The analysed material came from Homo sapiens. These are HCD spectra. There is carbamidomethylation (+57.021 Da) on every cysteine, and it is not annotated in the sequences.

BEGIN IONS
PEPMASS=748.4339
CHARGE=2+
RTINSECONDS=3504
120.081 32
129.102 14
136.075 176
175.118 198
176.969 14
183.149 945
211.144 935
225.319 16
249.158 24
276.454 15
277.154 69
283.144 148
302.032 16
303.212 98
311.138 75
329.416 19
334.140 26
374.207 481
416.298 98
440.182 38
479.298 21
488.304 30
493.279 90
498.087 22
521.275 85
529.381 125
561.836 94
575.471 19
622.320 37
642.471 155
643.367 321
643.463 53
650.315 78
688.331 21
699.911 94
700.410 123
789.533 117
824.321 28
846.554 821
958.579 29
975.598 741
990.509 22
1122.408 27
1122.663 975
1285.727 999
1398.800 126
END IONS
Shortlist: {"PLYFEGFLLIKR": 0.99}
PTMs: none | Calculated mass: 1494.8599 Da | Backbone bonds with an ion: 11 of 11 | From protein: Signal-transducing adaptor protein 1 (STAP1, Q9ULZ2) | Organism: Homo sapiens
What each peak is:
Imm-F 120.081
Imm-Y 136.075
y1 175.118
a2 183.149
b2 211.144
internal LY-CO 249.158
internal LY 277.154
internal YF-CO 283.144
y2 303.212
internal YF 311.138
internal FEG 334.140
b3 374.207
y3 416.298
internal YFE 440.182
y8-H2O²⁺ 479.298
y8²⁺ 488.304
a4 493.279
b4 521.275
y4 529.381
y9²⁺ 561.836
a5 622.320
y5 642.471
y10²⁺ 643.367
b5 650.315
y11²⁺ 699.911
y11²⁺ M+1 700.410
y6 789.533
y7 846.554
y8-NH3 958.579
y8 975.598
y9 1122.663
y10 1285.727
y11 1398.800